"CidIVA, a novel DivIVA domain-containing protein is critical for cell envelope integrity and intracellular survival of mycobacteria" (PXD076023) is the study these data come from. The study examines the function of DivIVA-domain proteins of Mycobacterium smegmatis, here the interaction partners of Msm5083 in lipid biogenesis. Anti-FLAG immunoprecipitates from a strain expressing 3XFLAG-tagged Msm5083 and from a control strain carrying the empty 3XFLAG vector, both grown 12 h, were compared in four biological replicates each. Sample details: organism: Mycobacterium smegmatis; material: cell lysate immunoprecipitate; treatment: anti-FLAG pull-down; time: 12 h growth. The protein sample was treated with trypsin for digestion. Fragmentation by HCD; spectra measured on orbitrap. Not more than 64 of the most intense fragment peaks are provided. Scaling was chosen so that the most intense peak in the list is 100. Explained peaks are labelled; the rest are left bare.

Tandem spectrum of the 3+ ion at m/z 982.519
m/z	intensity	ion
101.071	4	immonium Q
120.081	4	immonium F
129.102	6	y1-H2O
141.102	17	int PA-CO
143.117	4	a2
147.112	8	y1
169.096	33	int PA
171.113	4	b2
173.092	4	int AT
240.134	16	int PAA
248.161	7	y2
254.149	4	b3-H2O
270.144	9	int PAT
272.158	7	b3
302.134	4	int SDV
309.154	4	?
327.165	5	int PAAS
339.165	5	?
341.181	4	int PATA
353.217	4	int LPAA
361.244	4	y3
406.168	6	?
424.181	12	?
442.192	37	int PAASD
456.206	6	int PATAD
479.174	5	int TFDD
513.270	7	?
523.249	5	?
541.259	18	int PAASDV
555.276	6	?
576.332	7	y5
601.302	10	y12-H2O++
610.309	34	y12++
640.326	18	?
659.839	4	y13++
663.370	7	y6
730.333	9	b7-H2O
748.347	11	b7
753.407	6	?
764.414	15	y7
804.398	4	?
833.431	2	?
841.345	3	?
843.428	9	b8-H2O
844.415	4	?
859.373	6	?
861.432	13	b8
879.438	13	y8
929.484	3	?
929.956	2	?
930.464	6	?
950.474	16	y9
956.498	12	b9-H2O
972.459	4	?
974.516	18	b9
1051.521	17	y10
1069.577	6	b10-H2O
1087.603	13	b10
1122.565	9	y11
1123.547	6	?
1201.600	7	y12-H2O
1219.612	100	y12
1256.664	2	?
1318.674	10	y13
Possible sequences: {"GLTFDDVLLLPAASDVVPATADTSSQLTK": "99%"}
Share of listed intensity explained: 83%
Bond coverage: 18 of 28
Observed mass: 2944.535 Da
Order not shown by the fragments: G1-L2, F4-V7, P11-V16, S25-Q26